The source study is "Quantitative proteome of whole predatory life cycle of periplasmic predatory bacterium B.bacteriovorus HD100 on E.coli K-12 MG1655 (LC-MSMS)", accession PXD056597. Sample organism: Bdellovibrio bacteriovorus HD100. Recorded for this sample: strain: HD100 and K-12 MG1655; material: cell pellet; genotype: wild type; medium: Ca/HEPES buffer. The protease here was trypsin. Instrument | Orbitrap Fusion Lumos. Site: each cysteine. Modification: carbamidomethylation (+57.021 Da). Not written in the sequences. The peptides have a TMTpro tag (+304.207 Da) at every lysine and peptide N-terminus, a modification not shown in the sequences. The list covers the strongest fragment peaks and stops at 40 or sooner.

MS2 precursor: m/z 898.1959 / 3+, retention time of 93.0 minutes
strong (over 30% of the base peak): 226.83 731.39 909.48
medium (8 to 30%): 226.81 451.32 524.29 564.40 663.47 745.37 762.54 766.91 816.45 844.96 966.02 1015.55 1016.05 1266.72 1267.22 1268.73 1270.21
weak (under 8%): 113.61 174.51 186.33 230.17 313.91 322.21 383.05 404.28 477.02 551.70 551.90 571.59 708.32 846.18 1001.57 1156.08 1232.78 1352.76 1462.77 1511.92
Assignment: VDTGRVDSVLDAVGELVVLK (99%)
Modified residues: only the fixed ones; Molecular formula: C107[13C]14H208N26[15N]4O37; Theoretical neutral mass: 2691.5668 Da; Precursor mass error: -0.3 ppm; Explained intensity: 49%; Bonds covered: 11 of 19; Measured neutral mass: 2691.566 Da; Order not shown by the fragments: D2-D7, S8-D11
Assignments: y1 +K at 451.32 | y2 +L at 564.40 | y3 +V at 663.47 | y4 +V at 762.54 | b1 +V at 404.28 | b7^2 at 524.29 | b11^2 at 731.39 | b12^2 +A at 766.91 | b13^2 +V at 816.45 | b14^2 +G at 844.96 | b15^2 +E at 909.48 | b16^2 +L at 966.02 | b17^2 +V at 1015.55 | b17^2 13C at 1016.05